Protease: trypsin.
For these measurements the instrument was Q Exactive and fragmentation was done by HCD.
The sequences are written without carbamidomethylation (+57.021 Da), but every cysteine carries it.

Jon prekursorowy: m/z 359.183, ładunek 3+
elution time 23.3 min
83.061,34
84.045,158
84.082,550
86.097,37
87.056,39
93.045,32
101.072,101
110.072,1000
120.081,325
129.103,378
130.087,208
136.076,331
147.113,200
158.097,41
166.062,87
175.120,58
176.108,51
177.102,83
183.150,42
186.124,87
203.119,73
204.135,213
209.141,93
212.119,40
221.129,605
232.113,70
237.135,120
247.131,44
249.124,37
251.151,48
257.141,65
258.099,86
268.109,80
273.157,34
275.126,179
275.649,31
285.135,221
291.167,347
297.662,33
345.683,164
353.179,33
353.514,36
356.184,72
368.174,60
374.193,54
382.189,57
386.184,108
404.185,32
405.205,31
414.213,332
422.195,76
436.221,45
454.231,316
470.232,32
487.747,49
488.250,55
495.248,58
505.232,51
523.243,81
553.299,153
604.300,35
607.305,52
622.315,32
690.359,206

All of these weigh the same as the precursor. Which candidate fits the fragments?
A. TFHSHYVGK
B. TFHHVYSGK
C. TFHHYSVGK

B; TFHHVYSGK.

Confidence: 99%
Fragment ions:
  110.07 Imm-H
  221.13 a2
  84.08 Imm-K-NH3
  129.10 y1-H2O
  291.17 y3
  414.21 y7++
  136.08 Imm-Y
  120.08 Imm-F
  454.23 y4
  285.14 FH internal
  204.14 y2
  130.09 y1-NH3
  690.36 y6
  147.11 y1
  275.13 HH internal
  345.68 y6++
  553.30 y5
  237.14 HV internal
  386.18 b3
  209.14 HV-CO internal
  186.12 y2-H2O
  523.24 b4
  422.20 FHH internal
  257.14 FH-CO internal
  368.17 b3-H2O
  495.25 a4
  488.25 y8++ M+1
  374.19 HHV internal
  505.23 b4-H2O
  487.75 y8++
  436.22 y4-H2O
  247.13 HH-CO internal
  249.12 b2
  353.51 precursor-H2O+++ M+1
  604.30 b5-H2O
  273.16 y3-H2O
  353.18 precursor-H2O+++
  622.32 b5
  405.21 y7-H2O++